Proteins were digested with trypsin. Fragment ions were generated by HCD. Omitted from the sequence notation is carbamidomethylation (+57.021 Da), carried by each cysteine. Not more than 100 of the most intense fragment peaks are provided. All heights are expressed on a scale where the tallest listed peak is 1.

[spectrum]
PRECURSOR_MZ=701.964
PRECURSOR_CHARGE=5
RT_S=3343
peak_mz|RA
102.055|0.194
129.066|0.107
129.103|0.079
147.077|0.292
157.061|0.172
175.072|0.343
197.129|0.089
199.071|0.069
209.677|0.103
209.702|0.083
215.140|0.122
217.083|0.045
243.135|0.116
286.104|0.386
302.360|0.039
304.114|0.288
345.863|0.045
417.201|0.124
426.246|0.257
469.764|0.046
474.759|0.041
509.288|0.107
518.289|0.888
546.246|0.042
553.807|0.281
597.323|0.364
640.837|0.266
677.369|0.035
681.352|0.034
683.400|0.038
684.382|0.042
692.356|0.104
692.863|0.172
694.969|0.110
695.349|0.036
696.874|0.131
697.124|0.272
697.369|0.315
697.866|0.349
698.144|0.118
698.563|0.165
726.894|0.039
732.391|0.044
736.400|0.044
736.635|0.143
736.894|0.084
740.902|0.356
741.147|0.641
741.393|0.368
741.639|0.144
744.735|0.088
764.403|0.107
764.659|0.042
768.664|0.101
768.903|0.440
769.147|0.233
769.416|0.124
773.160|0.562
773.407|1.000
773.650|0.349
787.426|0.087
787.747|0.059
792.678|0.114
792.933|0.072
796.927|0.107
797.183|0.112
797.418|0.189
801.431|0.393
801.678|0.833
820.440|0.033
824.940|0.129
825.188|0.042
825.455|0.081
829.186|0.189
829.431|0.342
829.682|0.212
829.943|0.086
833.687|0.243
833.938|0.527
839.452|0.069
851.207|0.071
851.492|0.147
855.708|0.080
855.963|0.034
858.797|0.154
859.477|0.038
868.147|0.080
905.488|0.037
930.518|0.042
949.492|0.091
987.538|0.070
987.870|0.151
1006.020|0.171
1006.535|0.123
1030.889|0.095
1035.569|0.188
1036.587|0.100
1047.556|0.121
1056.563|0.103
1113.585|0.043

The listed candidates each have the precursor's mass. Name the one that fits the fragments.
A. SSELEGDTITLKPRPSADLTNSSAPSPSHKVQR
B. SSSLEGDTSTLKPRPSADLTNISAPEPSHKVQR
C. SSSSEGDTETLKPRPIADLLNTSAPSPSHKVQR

Option A.

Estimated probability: 99%
What each peak is: 851.492 = y7+, 426.246 = y7++, 469.764 = y8++, 1035.569 = y9+, 518.289 = y9++, 345.863 = y9+++, 553.807 = y10++, 597.323 = y11++, 640.837 = y12++, 697.866 = y13++, 744.735 = y21+++, 787.426 = y22+++, 858.797 = y24+++, 987.538 = y28+++, 175.072 = b2+, 304.114 = b3+, 417.201 = b4+, 546.246 = b5+, 764.403 = b14++, 949.492 = b18++, 1006.020 = b19++, 1056.563 = b20++, 1113.585 = b21++, 509.288 = y9-H2O++, 157.061 = b2-H2O+, 286.104 = b3-H2O+, 1047.556 = b20-H2O++, 147.077 = a2+, 698.563 = parent-NH3^5, 102.055 = E immonium, 987.870 = y28+++ iso1